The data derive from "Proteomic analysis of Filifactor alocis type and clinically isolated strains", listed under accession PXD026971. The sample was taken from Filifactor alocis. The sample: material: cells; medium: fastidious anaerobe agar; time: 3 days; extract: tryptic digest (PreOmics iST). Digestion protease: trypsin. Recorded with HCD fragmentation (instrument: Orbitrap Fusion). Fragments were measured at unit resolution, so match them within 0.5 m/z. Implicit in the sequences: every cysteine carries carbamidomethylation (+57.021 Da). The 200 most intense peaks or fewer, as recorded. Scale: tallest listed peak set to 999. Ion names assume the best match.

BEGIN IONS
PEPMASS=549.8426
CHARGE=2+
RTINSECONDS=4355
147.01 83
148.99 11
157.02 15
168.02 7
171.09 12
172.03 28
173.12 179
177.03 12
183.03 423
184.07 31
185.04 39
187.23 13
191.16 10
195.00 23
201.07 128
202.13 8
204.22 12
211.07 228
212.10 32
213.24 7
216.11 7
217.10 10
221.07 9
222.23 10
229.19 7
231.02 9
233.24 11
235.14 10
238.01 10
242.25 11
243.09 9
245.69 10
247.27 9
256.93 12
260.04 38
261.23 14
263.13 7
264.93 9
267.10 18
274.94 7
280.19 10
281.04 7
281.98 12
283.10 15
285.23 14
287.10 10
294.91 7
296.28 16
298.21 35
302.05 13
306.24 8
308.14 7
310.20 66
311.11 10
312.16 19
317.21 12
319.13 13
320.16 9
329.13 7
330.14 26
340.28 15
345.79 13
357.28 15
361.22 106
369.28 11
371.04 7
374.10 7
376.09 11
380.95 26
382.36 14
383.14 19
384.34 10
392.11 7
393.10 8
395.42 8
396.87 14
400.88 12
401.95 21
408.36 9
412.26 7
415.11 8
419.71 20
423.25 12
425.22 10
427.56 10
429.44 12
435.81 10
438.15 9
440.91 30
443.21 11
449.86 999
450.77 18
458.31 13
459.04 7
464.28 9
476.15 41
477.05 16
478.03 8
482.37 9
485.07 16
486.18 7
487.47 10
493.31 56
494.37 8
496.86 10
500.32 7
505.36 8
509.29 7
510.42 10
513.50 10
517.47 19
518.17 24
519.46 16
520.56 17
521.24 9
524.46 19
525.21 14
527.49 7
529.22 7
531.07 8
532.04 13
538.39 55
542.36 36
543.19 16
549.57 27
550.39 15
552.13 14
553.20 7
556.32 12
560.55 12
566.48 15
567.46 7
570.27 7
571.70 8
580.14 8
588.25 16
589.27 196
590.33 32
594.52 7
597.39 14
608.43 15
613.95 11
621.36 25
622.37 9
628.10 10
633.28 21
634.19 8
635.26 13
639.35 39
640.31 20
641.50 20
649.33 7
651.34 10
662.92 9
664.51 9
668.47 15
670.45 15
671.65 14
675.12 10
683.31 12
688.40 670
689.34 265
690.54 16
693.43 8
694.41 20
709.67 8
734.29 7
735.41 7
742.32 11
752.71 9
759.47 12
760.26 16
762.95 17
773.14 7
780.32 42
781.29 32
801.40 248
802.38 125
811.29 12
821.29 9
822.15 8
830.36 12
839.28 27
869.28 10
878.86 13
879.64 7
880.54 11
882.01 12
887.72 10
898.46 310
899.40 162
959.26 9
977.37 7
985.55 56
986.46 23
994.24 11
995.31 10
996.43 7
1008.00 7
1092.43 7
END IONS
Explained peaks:
147.01	y_1
260.04	y_2
361.22	y_3
476.15	y_4
589.27	y_5
688.40	y_6
801.40	y_7
898.46	y_8
449.86	y_8(2+)
985.55	y_9
201.07	b_2
298.21	b_3
839.28	b_8
183.03	b_2-H2O
173.12	a_2
477.05	y_4 M+1
590.33	y_5 M+1
689.34	y_6 M+1
802.38	y_7 M+1
899.40	y_8 M+1
986.46	y_9 M+1
Candidate: ISPIVLDTLK (99%)
Mods: none | Theoretical neutral mass: 1097.6696 Da | Intensity explained: 61% | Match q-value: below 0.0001 | Protein: Polysaccharide deacetylase (HMPREF0389_00484, D6GSC7) | Species: Filifactor alocis